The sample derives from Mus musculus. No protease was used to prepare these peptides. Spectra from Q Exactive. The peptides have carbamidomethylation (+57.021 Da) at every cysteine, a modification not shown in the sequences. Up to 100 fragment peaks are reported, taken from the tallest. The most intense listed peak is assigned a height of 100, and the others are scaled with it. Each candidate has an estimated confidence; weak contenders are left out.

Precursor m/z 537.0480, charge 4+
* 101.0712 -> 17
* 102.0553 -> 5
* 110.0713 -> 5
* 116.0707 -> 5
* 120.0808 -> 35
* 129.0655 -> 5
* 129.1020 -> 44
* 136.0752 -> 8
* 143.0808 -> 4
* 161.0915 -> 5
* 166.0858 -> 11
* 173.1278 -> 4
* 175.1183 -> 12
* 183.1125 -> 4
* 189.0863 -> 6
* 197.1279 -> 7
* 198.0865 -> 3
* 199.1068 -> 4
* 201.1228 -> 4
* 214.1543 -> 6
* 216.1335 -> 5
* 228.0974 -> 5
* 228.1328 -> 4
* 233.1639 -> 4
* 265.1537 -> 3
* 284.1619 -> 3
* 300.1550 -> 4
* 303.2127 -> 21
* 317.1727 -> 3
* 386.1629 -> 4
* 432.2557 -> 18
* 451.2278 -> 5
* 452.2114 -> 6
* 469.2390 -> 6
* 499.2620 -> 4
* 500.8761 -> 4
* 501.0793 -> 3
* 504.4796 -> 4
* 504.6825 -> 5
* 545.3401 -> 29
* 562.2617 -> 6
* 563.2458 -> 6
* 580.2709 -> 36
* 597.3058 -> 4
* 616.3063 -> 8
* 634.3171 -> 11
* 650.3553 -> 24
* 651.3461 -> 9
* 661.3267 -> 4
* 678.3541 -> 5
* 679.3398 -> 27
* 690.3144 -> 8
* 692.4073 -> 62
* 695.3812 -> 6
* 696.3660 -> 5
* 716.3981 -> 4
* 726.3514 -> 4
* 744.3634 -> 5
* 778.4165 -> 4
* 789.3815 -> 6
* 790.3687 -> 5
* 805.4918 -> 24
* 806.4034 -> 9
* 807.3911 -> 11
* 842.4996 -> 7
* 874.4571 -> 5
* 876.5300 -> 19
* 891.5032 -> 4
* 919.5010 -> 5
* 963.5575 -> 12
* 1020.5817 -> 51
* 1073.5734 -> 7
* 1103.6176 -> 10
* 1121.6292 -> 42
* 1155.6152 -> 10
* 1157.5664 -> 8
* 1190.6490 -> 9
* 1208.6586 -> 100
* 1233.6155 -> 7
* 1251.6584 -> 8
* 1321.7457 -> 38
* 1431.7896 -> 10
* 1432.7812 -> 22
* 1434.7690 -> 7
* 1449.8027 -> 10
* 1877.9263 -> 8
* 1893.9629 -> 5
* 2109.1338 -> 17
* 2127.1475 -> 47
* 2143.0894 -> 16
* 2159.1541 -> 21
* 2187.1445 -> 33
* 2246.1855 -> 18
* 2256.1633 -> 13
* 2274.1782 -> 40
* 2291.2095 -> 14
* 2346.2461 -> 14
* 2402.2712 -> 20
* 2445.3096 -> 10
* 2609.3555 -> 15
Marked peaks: 175.12 [y1 +R], 303.21 [y2 +K], 432.26 [y3 +E], 545.34 [y4 +I], 692.41 [y5 +F], 805.49 [y6 +L], 876.53 [y7 +A], 963.56 [y8 +S], 1020.58 [y9 +G], 1121.63 [y10 +T], 1208.66 [y11 +S], 1321.75 [y12 +I], 1449.80 [y13 +Q], 469.24 [b4], 696.37 [b6 +QV], 1103.62 [y10-H2O], 1190.65 [y11-H2O], 1431.79 [y13-H2O], 1432.78 [y13-NH3], 716.40 [y13-H2O²⁺], 451.23 [b4-H2O], 452.21 [b4-NH3], 580.27 [b5-NH3], 678.35 [b6-H2O], 679.34 [b6-NH3], 807.39 [b7-NH3], 919.50 [b8-H2O], 101.07 [a1], 161.09 [int ST-CO], 173.13 [int IS-CO], 183.11 [int IS-H2O], 189.09 [int ST], 201.12 [int IS], 228.13 [int QV], 102.06 [imm(E)], 120.08 [imm(F)]
Proposed sequence: QPKDQVQISTGSALFIEKR
Assignment confidence: almost certain, 99%
PTMs: none | Formula: C94H157N27O30 | Calculated mass: 2144.1590 Da | Mass error: +1.8 ppm | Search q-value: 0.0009 | Protein match: Serine protease inhibitor A3N (Serpina3n, Q91WP6) | Protein positions: 126-144 | Species: Mus musculus